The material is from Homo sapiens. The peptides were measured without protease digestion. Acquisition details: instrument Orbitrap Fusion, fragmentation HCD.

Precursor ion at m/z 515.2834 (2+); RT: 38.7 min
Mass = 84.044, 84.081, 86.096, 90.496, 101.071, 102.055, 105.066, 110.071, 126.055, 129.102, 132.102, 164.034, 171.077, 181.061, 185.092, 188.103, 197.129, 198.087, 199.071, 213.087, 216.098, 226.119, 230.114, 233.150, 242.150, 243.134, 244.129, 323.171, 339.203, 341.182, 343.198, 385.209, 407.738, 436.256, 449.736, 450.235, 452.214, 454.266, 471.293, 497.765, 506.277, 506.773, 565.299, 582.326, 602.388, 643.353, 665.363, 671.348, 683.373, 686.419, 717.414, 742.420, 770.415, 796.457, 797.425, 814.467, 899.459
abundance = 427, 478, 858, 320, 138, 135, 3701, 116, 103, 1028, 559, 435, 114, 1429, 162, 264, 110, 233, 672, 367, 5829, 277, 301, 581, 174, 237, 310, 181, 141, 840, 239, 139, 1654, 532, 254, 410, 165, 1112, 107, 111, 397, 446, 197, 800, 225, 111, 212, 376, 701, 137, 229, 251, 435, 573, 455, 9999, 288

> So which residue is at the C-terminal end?
L/I, that is, leucine or isoleucine.

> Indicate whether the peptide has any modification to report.
None.

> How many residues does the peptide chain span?
Length: 9 residues.

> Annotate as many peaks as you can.
84.044: imm(Q-NH3), 84.081: imm(K-NH3), 86.096: imm(L/I), 101.071: imm(Q), 132.102: y1, 185.092: int. PD-CO, 188.103: a2, 198.087: b2-H2O, 199.071: b2-NH3, 213.087: int. PD, 216.098: b2, 226.119: int. QP, 230.114: int. QT, 233.150: y2, 242.150: int. LQ, 244.129: int. DK, 341.182: int. PDK, 343.198: y3-H2O, 407.738: y7^2, 449.736: b8^2, 454.266: int. PDKL, 471.293: int. KLQT, 506.277: p-H2O^2, 506.773: p-NH3^2, 582.326: int. PDKLQ, 602.388: y5, 683.373: int. PDKLQT, 717.414: y6, 796.457: y7-H2O, 814.467: y7

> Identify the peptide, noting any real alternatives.
- SQPDKLQTL - 90%
- SQPKEVQTL - 5%
More than one sequence is compatible with the scan.

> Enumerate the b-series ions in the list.
b2 and b8.

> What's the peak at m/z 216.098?
The peak at m/z 216.098 is b2: the first 2 residues (SQ), charge 1+.

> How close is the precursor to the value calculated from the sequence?
Theoretical m/z = 515.2824, thus error = +2.0 ppm.

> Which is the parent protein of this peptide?
Origin recognition complex subunit 1 (ORC1, Q13415), residues 278 to 286.